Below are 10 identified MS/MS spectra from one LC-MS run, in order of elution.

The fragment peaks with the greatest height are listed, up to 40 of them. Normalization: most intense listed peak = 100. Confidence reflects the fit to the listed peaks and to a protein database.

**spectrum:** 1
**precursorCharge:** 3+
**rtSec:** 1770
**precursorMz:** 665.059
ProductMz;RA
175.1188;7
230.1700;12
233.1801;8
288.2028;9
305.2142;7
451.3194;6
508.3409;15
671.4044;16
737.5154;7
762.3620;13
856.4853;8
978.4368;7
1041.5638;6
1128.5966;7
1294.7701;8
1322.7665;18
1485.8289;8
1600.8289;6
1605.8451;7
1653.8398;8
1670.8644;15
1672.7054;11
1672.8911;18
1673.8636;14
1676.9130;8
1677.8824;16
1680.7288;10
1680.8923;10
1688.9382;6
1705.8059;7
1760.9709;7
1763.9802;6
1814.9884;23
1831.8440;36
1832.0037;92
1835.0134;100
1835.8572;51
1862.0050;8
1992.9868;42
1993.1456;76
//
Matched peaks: 451.3194 = y1, 508.3409 = y2, 671.4044 = y3, 856.4853 = y5, 1041.5638 = y8, 1128.5966 = y9, 737.5154 = b1, 1322.7665 = b8, 1485.8289 = b9, 1294.7701 = a8, 305.2142 = whole tag
ID: [+304.2071]-K[+304.2071]QSGGAGQYGK[+304.2071] [strong]

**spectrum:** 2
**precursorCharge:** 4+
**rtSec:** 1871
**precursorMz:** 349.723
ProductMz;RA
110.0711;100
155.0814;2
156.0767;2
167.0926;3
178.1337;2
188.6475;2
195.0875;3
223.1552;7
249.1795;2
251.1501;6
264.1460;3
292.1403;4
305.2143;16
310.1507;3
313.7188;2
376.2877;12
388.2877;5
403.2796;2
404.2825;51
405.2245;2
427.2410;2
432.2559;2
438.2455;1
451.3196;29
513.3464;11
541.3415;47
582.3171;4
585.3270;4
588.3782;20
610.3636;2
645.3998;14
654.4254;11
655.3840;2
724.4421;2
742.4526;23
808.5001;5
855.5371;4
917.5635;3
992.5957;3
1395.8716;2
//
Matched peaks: 451.3196 = y1, 588.3782 = y2, 645.3998 = y3, 742.4526 = y4, 855.5371 = y5, 992.5957 = y6, 404.2825 = b1, 541.3415 = b2, 654.4254 = b3, 808.5001 = b5, 724.4421 = y4-H2O, 376.2877 = a1, 513.3464 = a2, 1395.8716 = precursor, 155.0814 = int PG, 167.0926 = int GH-CO, 195.0875 = int GH, 223.1552 = int HL-CO, 251.1501 = int HL, 292.1403 = int PGH, 405.2245 = int HLPG, 110.0711 = imm H, 305.2143 = whole tag
ID: [+304.2071]-VHLPGHK[+304.2071] [very strong]

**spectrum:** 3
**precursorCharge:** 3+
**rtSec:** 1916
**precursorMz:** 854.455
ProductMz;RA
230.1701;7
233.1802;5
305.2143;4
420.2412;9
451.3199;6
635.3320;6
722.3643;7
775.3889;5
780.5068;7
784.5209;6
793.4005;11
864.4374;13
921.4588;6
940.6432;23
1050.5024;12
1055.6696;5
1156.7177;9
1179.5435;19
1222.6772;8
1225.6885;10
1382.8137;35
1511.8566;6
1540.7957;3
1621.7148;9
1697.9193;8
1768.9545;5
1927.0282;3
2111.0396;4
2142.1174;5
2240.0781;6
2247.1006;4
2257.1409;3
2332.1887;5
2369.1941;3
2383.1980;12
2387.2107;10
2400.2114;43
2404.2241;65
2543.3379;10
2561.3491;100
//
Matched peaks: 451.3199 = y1, 940.6432 = y3, 1055.6696 = y4, 1156.7177 = y5, 1382.8137 = y7, 1511.8566 = y8, 1697.9193 = y10, 1768.9545 = y11, 1927.0282 = y13, 2142.1174 = y15, 420.2412 = b1, 635.3320 = b3, 722.3643 = b4, 793.4005 = b5, 864.4374 = b6, 921.4588 = b7, 1050.5024 = b8, 1179.5435 = b9, 1621.7148 = b13, 2111.0396 = b15, 775.3889 = b5-H2O, 2561.3491 = precursor, 305.2143 = whole tag
ID: [+304.2071]-DSQSAAGEEPETDGK[+304.2071]K[+304.2071] [very strong]

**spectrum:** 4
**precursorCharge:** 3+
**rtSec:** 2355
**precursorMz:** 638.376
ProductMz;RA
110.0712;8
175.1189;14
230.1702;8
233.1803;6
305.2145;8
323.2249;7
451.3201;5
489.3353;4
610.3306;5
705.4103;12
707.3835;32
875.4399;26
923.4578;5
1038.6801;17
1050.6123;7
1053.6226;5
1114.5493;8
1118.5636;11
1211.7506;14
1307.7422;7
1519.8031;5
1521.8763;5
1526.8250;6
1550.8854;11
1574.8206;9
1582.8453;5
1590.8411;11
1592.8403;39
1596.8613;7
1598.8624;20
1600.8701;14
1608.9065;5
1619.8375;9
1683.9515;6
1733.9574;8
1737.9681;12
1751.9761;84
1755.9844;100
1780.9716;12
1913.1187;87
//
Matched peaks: 175.1189 = y1, 875.4399 = y8, 1307.7422 = y9, 1521.8763 = y11, 1038.6801 = b4, 1550.8854 = b9-H2O, 1913.1187 = precursor, 305.2145 = whole tag
ID: [+304.2071]-STIK[+304.2071]PSQMSVAR [strong]

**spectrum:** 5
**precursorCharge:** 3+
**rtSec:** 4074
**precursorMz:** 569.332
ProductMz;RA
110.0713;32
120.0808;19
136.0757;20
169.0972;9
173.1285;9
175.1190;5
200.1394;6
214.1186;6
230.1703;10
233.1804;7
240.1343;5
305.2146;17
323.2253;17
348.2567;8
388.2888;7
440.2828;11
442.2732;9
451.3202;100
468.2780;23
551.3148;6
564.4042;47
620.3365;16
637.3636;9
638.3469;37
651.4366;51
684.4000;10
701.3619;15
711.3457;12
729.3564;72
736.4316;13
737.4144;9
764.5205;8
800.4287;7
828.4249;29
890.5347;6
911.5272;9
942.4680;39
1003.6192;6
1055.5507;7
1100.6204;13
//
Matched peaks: 451.3202 = y1, 564.4042 = y2, 651.4366 = y3, 764.5205 = y4, 468.2780 = b1, 729.3564 = b3, 828.4249 = b4, 942.4680 = b5, 1055.5507 = b6, 551.3148 = b2-H2O, 711.3457 = b3-H2O, 440.2828 = a1, 701.3619 = a3, 800.4287 = a4, 214.1186 = int VN, 136.0757 = imm Y, 305.2146 = whole tag
ID: [+304.2071]-YTC[+57.0215]VNLSIK[+304.2071] [very strong]

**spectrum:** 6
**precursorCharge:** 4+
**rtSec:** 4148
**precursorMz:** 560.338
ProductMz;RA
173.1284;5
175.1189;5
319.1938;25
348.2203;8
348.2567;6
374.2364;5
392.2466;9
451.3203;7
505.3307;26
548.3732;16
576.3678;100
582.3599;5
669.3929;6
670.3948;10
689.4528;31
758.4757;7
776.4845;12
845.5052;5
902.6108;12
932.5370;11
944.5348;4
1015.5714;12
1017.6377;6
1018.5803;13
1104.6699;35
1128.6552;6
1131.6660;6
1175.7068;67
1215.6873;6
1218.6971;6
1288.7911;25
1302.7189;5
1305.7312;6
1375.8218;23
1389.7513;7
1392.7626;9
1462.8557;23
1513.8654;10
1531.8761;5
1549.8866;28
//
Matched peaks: 451.3203 = y1, 548.3732 = y2, 902.6108 = y5, 1017.6377 = y6, 1104.6699 = y7, 1175.7068 = y8, 1288.7911 = y9, 1375.8218 = y10, 1462.8557 = y11, 1549.8866 = y12, 392.2466 = b1, 505.3307 = b2, 576.3678 = b3, 689.4528 = b4, 776.4845 = b5, 1531.8761 = y12-H2O, 758.4757 = b5-H2O, 845.5052 = b6-H2O, 932.5370 = b7-H2O
ID: [+304.2071]-SLAISSSLASDVVRPK[+304.2071] [very strong]

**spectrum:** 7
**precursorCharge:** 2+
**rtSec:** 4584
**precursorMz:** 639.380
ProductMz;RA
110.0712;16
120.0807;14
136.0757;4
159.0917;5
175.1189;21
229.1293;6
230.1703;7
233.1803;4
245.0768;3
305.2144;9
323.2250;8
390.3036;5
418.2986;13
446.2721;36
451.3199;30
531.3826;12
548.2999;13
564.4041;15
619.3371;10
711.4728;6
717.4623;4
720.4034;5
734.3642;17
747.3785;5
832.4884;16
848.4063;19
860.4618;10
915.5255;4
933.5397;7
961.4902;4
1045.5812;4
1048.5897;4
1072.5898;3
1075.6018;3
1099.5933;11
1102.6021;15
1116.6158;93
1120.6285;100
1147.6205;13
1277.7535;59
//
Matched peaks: 175.1189 = y1, 446.2721 = y4, 747.3785 = y6, 860.4618 = y7, 418.2986 = b1, 531.3826 = b2, 717.4623 = b3, 832.4884 = b4, 933.5397 = b5, 229.1293 = y2-NH3, 915.5255 = b5-H2O, 390.3036 = a1, 1277.7535 = precursor, 159.0917 = imm W, 305.2144 = whole tag
ID: [+304.2071]-LLWDTVAR [very strong]

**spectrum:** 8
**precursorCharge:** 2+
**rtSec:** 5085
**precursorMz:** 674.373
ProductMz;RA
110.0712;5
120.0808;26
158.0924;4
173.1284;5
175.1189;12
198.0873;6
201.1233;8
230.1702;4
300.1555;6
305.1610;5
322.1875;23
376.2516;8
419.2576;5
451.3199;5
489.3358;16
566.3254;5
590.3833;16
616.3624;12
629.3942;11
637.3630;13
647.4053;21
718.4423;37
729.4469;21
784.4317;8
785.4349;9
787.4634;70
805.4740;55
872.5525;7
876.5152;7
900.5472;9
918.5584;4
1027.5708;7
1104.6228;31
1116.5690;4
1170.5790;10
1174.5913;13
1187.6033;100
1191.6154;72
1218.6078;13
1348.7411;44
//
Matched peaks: 175.1189 = y1, 322.1875 = y2, 419.2576 = b1, 566.3254 = b2, 637.3630 = b3, 784.4317 = b4, 158.0924 = y1-NH3, 305.1610 = y2-NH3, 120.0808 = imm F
ID: [+304.2071]-NFAFLEFR [strong]

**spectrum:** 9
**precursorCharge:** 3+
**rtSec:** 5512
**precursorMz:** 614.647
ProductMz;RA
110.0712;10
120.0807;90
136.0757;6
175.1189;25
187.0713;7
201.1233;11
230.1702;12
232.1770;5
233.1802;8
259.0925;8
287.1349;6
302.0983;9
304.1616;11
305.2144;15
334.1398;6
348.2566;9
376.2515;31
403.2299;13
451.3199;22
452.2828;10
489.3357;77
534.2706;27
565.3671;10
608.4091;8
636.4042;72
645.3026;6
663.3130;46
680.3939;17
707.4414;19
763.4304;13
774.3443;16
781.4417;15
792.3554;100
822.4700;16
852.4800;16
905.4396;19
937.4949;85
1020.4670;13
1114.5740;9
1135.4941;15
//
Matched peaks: 175.1189 = y1, 304.1616 = y2, 403.2299 = y3, 534.2706 = y4, 663.3130 = y5, 792.3554 = y6, 905.4396 = y7, 1020.4670 = y8, 1135.4941 = y9, 376.2515 = b1, 489.3357 = b2, 636.4042 = b3, 707.4414 = b4, 822.4700 = b5, 937.4949 = b6, 287.1349 = y2-NH3, 645.3026 = y5-H2O, 774.3443 = y6-H2O, 348.2566 = a1, 608.4091 = a3, 187.0713 = int AD, 259.0925 = int EE, 302.0983 = int ADD, 334.1398 = int FAD, 120.0807 = imm F, 305.2144 = whole tag
ID: [+304.2071]-ALFADDIEEMVER [very strong]

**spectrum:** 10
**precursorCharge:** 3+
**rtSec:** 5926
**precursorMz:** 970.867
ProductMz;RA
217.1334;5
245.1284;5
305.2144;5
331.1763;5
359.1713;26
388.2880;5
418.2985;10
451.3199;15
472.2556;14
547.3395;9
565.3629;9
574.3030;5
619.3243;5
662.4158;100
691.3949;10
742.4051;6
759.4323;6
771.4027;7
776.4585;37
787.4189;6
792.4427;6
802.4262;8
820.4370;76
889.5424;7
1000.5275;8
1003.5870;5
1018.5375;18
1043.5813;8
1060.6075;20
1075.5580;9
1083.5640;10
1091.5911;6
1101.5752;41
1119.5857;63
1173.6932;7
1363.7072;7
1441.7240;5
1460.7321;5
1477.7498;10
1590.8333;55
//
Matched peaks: 451.3199 = y1, 565.3629 = y2, 662.4158 = y3, 776.4585 = y4, 889.5424 = y5, 1003.5870 = y6, 1060.6075 = y7, 1173.6932 = y8, 418.2985 = b1, 547.3395 = b2, 691.3949 = b4, 820.4370 = b5, 1018.5375 = b7, 1119.5857 = b8, 1363.7072 = b10, 1477.7498 = b11, 1590.8333 = b12, 759.4323 = y4-NH3, 1043.5813 = y7-NH3, 802.4262 = b5-H2O, 1000.5275 = b7-H2O, 1101.5752 = b8-H2O, 1460.7321 = b11-NH3, 792.4427 = a5, 1091.5911 = a8, 217.1334 = int PF-CO, 245.1284 = int PF, 359.1713 = int PFN, 472.2556 = int PFNL, 619.3243 = int PFNLF, 305.2144 = whole tag
ID: [+304.2071]-IEGSEPTTPFNLFIGNLNPNK[+304.2071] [very strong]

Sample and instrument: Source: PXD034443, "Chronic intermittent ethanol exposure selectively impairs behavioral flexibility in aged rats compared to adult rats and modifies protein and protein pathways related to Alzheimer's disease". Origin (species): Rattus norvegicus. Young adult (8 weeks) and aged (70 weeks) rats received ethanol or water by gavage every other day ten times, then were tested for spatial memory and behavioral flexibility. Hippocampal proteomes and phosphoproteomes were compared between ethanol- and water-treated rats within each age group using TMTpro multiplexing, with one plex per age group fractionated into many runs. The sample: material: hippocampus; time: aged (70 weeks old at start); tmt mix: ethanol gavage and water gavage rats; fraction: 15. Peptides were produced with trypsin as the protease. The spectra were recorded on Q Exactive HF.